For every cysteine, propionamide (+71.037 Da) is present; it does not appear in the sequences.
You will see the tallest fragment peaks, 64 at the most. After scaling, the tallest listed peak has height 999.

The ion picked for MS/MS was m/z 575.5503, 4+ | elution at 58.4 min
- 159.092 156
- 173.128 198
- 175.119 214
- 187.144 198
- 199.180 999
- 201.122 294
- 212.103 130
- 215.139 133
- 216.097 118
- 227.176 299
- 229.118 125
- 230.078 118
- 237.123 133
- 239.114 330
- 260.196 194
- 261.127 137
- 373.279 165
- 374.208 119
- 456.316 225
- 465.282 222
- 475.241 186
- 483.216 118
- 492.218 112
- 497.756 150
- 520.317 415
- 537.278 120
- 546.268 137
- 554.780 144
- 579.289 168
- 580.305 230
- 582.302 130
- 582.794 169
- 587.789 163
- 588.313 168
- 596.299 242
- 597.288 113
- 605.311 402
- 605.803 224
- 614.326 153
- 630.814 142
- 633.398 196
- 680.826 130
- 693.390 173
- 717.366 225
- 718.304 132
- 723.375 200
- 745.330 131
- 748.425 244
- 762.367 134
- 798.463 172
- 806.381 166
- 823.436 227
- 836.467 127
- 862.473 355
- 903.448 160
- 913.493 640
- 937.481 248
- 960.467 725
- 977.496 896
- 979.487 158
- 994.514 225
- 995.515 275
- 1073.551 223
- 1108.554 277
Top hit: IITHPNFNGNTLDNDIM[Oxidation]LIK
How sure: 99%
Theoretical neutral mass: 2298.1678 Da; Explained intensity: 68%; Backbone bonds with an ion: 14 of 19; Order taken from the database: T3-H4, P5-F7, I19-K20
Fragment ions:
y3++ 187.144
a2 199.180
int. LD-CO 201.122
int. PN 212.103
int. IT 215.139
int. NT 216.097
b2 227.176
int. LD 229.118
int. DN 230.078
int. TH 239.114
y2 260.196
int. IM[Oxidation] 261.127
y3 373.279
int. IM[Oxidation]L 374.208
y4-CH4SO 456.316
b4 465.282
b9++ 497.756
y4 520.317
y9-NH3++ 537.278
b10-NH3++ 546.268
b10++ 554.780
b11-H2O++ 596.299
b11++ 605.311
y5 633.398
y6 748.425
b7 823.436
y7 862.473
y8-CH4SO 913.493
b8 937.481
y8-NH3 960.467
y8 977.496
b9 994.514
b9 isotope 995.515
y9-NH3 1073.551
b10 1108.554

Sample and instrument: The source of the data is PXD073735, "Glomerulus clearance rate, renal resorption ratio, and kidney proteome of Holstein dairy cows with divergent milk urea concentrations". Species sampled: Bos taurus. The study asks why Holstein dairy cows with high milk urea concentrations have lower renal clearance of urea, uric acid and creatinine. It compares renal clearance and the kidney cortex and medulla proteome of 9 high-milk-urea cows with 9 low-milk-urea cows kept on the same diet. Sample conditions: strain: German Holstein; material: kidney cortex and medulla; medium: total mixed ration, 15% crude protein. Digestion protease: trypsin. The mass spectrometer used for acquisition was Q Exactive HF.